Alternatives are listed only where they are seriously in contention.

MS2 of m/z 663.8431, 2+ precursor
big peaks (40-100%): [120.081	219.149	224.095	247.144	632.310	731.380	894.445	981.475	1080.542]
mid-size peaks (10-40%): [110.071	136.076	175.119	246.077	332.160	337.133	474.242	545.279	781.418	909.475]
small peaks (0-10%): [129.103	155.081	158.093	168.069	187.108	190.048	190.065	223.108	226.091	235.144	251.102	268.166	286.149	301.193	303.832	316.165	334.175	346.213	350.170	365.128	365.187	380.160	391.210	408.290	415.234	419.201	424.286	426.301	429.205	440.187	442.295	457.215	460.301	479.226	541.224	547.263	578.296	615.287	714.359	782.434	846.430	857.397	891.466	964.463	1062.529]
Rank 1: FVVSYVSAGNQR
Probability correct: 99%
Mods: none
Formula: C59H91N17O18
Precursor error: -0.9 ppm
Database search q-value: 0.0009
Measured neutral mass: 1325.672 Da
Matched peaks: 120.081 (imm(F)) | 136.076 (imm(Y)) | 158.093 (y1-NH3) | 175.119 (y1) | 187.108 (VS internal) | 219.149 (a2) | 223.108 (SY-CO internal) | 247.144 (b2) | 251.102 (SY internal) | 286.149 (y2-NH3) | 332.160 (VSY-H2O internal) | 346.213 (b3) | 350.170 (VSY internal) | 415.234 (b4-H2O) | 457.215 (y4-NH3) | 474.242 (y4) | 545.279 (y5) | 578.296 (b5-H2O) | 615.287 (y6-NH3) | 632.310 (y6) | 714.359 (y7-NH3) | 731.380 (y7) | 894.445 (y8) | 981.475 (y9) | 1062.529 (y10-H2O) | 1080.542 (y10)

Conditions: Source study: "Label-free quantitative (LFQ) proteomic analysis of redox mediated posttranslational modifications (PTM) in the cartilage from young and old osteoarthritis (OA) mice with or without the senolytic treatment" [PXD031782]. Organism of origin: Mus musculus. Recorded for this sample: strain: C57BL/6; material: knee joint cartilage; health: osteoarthritis (anterior cruciate ligament transection). Protease for the digest: trypsin. Spectra were acquired on Q Exactive HF.